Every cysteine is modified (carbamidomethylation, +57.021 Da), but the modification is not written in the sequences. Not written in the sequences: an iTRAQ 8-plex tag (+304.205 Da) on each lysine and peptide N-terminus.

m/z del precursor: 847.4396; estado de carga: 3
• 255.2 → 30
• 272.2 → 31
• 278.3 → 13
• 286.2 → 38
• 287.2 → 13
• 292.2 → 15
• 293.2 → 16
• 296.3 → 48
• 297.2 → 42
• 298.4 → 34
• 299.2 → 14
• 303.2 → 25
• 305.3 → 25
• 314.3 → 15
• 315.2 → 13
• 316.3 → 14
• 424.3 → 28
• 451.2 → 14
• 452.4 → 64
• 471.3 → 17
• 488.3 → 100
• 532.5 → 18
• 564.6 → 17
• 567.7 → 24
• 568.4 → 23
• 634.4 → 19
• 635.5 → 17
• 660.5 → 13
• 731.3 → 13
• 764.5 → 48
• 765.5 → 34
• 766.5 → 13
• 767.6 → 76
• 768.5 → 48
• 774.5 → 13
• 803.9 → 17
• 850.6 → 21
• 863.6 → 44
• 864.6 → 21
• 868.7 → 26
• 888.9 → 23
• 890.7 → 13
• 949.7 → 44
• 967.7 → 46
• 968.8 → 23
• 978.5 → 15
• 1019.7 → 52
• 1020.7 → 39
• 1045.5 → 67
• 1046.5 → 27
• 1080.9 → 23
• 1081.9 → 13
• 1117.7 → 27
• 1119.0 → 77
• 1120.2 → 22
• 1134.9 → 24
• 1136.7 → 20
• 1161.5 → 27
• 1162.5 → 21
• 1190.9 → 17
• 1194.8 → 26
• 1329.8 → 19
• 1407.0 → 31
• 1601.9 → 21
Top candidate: FSLDTVINPDDRVFEQGGAR
Estimated confidence: 0.99
Modified residues: only the fixed ones; Calculated mass: 2539.2974 Da; Cleavages seen: 12 of 19; Protein match: Iron-sulfur cluster assembly 2 homolog, mitochondrial (Isca2, A0A8I5ZSL2)
Fragment annotation: y3 303.2; y5 488.3; y7 764.5; y8 863.6; y9 1019.7; y10^2+ 567.7; y13^2+ 731.3; y19^2+ 1045.5; b1 452.4; b4 767.6; b5 868.7; b6 967.7; b8 1194.8; b10 1407.0; y5-NH3 471.3; y10-NH3 1117.7; y12-NH3 1329.8; b3-H2O 634.4; b5-H2O 850.6; b6-H2O 949.7; a1 424.3; b4 M+1 768.5; y8 M+1 864.6; b6 M+1 968.8; y9 M+1 1020.7

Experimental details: Species of origin: Rattus rattus. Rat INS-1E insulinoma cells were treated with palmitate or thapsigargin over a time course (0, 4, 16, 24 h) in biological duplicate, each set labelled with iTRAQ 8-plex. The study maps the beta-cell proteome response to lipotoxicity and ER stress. Sample conditions: material: INS-1E insulinoma cells; strain: INS-1E. Digestion was done with trypsin. Fragmentation by CID; spectra measured on LTQ Orbitrap Velos. Fragments were measured at unit resolution, so match them within 0.5 m/z.